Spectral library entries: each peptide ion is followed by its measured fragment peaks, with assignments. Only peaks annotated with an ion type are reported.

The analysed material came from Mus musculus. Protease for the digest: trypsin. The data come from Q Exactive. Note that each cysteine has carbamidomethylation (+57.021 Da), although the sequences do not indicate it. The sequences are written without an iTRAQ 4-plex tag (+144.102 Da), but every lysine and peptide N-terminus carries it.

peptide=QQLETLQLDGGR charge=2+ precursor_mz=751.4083
- 101.071,3 (Q immonium)
- 112.087,2 (R-NH3 immonium)
- 145.108,19 (cleaved tag)
- 158.092,12 (y1-NH3)
- 175.119,17 (y1)
- 197.129,3 (int. TL-H2O)
- 214.155,3 (int. QL-CO)
- 215.114,4 (y2-NH3)
- 215.139,2 (int. TL)
- 232.141,5 (y2)
- 242.150,6 (int. QL)
- 245.173,11 (a1)
- 272.135,7 (y3-NH3)
- 273.167,30 (b1)
- 289.162,100 (y3)
- 325.186,2 (int. TLQ-H2O)
- 326.171,4 (int. LET-H2O)
- 343.198,3 (int. TLQ)
- 344.181,2 (int. LET)
- 373.232,5 (a2)
- 387.162,6 (y4-NH3)
- 401.227,24 (b2)
- 404.188,7 (y4)
- 472.240,3 (int. QLET)
- 486.315,6 (a3)
- 500.244,4 (y5-NH3)
- 514.311,13 (b3)
- 517.273,7 (y5)
- 626.328,4 (b4-NH3)
- 628.304,4 (y6-NH3)
- 643.353,13 (b4)
- 645.332,7 (y6)
- 726.391,11 (b5-H2O)
- 742.401,2 (prec-H2O(2+))
- 742.895,10 (prec-NH3(2+))
- 744.401,9 (b5)
- 758.416,9 (y7)
- 839.475,3 (b6-H2O)
- 857.485,3 (b6)
- 859.464,20 (y8)
- 970.496,5 (y9-H2O)
- 985.540,3 (b7)
- 988.507,22 (y9)
- 1101.589,18 (y10)
- 1211.640,6 (y11-H2O)
- 1212.626,10 (y11-NH3)
- 1229.649,19 (y11)
Conf.: 99%

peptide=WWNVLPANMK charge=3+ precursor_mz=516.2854
- 104.053,4 (M immonium)
- 141.102,12 (int. PA-CO)
- 145.109,31 (cleaved tag)
- 159.092,31 (W immonium)
- 169.097,11 (int. PA)
- 183.149,4 (int. LP-CO)
- 211.143,4 (int. LP)
- 283.140,18 (int. PAN)
- 291.215,73 (y1)
- 331.189,21 (b1)
- 344.184,4 (y5-NH3(2+))
- 352.697,14 (y5(2+))
- 422.255,23 (y2)
- 519.274,4 (y3-NH3)
- 536.299,38 (y3)
- 603.317,11 (a3)
- 607.335,30 (y4)
- 631.311,100 (b3)
- 687.363,7 (y5-NH3)
- 702.383,17 (a4)
- 704.389,80 (y5)
- 730.379,56 (b4)
Conf.: 99%